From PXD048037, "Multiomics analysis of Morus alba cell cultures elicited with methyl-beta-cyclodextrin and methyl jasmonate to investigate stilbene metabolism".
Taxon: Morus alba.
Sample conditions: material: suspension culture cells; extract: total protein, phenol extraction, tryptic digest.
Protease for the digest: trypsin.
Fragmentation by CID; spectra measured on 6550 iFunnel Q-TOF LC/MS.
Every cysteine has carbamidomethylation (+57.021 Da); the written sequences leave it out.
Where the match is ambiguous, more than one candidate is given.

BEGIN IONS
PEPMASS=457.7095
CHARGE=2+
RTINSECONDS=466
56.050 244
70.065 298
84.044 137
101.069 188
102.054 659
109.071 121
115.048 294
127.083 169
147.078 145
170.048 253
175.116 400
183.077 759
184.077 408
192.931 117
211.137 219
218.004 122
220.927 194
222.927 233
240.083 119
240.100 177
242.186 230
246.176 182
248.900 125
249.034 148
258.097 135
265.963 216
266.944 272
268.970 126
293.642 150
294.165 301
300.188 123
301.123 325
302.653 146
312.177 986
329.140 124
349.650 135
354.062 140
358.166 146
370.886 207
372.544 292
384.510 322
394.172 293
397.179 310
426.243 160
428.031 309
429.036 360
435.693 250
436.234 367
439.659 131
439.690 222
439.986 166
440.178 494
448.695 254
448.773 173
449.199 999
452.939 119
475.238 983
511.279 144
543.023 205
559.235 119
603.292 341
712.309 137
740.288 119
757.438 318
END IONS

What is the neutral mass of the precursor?
913.404 Da, from (m/z − 1.00728) × 2.

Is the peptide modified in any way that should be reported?
Yes, the peptide bears cyclisation to pyroglutamate on the N-terminus.

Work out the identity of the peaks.
p-NH3 2+ (449.199) | y2 (312.177) | y3 (475.238) | b2 (183.077) | immonium E (102.054) | b4 (440.178) | y1 (175.116) | y4 (603.292) | y2-H2O (294.165) | p-H2O 2+ (448.695) | immonium Q (101.069) | y4-NH3 2+ (293.642) | y5-NH3 2+ (358.166) | a1 (84.044) | b6 (740.288)

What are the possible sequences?
(pyro)-QAEQYHR
Match probability: 0.98
Could also be: n/a

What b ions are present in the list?
b2, b4 and b6.

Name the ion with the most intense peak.
m/z 449.199 = p-NH3 2+; the whole peptide after loss of ammonia.

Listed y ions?
y1, y2, y3 and y4.